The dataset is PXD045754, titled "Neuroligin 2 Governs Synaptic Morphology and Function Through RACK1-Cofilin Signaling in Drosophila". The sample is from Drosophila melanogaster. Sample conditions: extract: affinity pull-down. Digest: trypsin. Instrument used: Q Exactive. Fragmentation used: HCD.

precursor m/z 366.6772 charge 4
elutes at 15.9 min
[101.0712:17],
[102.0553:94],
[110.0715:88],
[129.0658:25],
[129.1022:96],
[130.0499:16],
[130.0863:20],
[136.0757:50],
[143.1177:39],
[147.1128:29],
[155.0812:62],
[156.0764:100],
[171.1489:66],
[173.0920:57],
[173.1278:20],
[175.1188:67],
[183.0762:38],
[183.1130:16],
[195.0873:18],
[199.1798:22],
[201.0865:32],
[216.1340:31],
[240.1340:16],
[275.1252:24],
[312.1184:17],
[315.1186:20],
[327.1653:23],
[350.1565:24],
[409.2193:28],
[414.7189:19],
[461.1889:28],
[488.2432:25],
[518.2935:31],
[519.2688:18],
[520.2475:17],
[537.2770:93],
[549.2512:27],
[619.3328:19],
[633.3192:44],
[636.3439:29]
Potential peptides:
  SKEQLEAEAQGHH (strong)
Chemical formula: C60H94N20O23
Calculated monoisotopic mass: 1462.6801 Da
Precursor mass error: -0.3 ppm
Intensity explained: 34%
Bond coverage: 5 of 12
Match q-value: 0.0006
Taxon: Drosophila melanogaster
Matched peaks: y1 at 156.08; E immonium at 102.06; H immonium at 110.07; b3 2+ at 173.09; b2 at 216.13; y4-NH3 at 461.19; y5 at 549.25; y2-H2O at 275.13; y3 at 350.16; b3-H2O at 327.17; Q immonium at 101.07